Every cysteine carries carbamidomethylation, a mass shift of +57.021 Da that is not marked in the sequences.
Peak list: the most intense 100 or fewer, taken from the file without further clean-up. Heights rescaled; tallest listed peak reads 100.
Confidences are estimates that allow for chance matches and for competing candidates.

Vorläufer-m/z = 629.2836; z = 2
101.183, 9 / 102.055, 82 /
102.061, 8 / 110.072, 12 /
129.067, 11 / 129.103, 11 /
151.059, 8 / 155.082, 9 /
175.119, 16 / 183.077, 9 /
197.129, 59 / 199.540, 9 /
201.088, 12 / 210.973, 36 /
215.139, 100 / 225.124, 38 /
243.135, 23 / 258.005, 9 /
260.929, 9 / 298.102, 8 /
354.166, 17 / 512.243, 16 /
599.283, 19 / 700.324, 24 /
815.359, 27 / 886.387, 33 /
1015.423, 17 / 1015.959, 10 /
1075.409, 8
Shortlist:
  ELEADTSYSSR [high]
Modifications: none | Chemical formula: C51H80N14O23 | Theoretical neutral mass: 1256.5521 Da | Cleavages seen: 7 of 10 | From protein: Ribonuclease E (cafA2, Q0K8K8) | Position in protein: 509-519 | Species: Cupriavidus necator
Marked peaks: a2 at 215.139 | a1 at 102.055 | b2-H2O at 225.124 | y8 at 886.387 | y7 at 815.359 | y6 at 700.324 | b2 at 243.135 | y5 at 599.283 | y9 at 1015.423 | b3-H2O at 354.166 | y1 at 175.119 | y4 at 512.243 | internal EA at 201.088 | internal EA-H2O at 183.077

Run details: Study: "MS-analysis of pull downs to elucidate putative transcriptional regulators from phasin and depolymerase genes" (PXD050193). The material is from Cupriavidus necator H16. Recorded for this sample: strain: Re2058/pCB113 (derived from H16); material: promoter pull-down eluate from crude protein extract; medium: mineral salts medium with canola oil and urea; treatment: promoter DNA pull-down. The digestion used trypsin. Acquisition was done on Q Exactive HF. Note that fragments of known charge are reported as if singly charged.